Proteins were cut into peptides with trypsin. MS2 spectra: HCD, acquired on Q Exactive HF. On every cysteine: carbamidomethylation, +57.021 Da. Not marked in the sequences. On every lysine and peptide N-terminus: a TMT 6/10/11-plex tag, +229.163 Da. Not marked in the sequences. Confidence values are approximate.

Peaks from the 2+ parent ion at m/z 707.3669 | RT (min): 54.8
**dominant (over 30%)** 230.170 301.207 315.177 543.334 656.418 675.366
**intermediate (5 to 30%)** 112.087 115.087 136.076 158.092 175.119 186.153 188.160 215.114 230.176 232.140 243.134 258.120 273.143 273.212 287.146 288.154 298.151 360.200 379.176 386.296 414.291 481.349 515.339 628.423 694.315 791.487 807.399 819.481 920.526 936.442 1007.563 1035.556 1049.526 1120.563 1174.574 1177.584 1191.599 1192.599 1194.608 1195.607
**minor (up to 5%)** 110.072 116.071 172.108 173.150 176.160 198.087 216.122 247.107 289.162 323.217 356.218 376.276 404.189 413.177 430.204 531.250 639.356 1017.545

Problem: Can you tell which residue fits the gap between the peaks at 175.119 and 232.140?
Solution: With a residue mass of 57.021, glycine (G) matches the gap of 57.021.

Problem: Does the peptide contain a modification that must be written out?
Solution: Affirmative: oxidation on M8.

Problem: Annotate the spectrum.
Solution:
m/z 175.12: y(1) +R
m/z 232.14: y(2) +G
m/z 379.18: y(3) +M(+15.99)
m/z 301.21: b(1) +A
m/z 414.29: b(2) +I
m/z 543.33: b(3) +E
m/z 656.42: b(4) +I
m/z 819.48: b(5) +Y
m/z 920.53: b(6) +T
m/z 1035.56: b(7) +D
m/z 158.09: y(1)-NH3
m/z 215.11: y(2)-NH3
m/z 315.18: y(3)-CH4SO
m/z 430.20: y(4)-CH4SO
m/z 531.25: y(5)-CH4SO
m/z 694.32: y(6)-CH4SO
m/z 807.40: y(7)-CH4SO
m/z 936.44: y(8)-CH4SO
m/z 1049.53: y(9)-CH4SO
m/z 1017.55: b(7)-H2O
m/z 273.21: a(1)
m/z 386.30: a(2)
m/z 515.34: a(3)
m/z 628.42: a(4)
m/z 791.49: a(5)
m/z 1007.56: a(7)
m/z 675.37: precursor-CH4SO++
m/z 243.13: internal-IE
m/z 356.22: internal-IEI
m/z 112.09: R-NH3 immonium
m/z 136.08: Y immonium
m/z 230.17: tag ion

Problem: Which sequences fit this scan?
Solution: AIEIYTDM(+15.99)GR
Assignment confidence: 99%

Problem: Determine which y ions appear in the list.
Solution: y1, y2 and y3.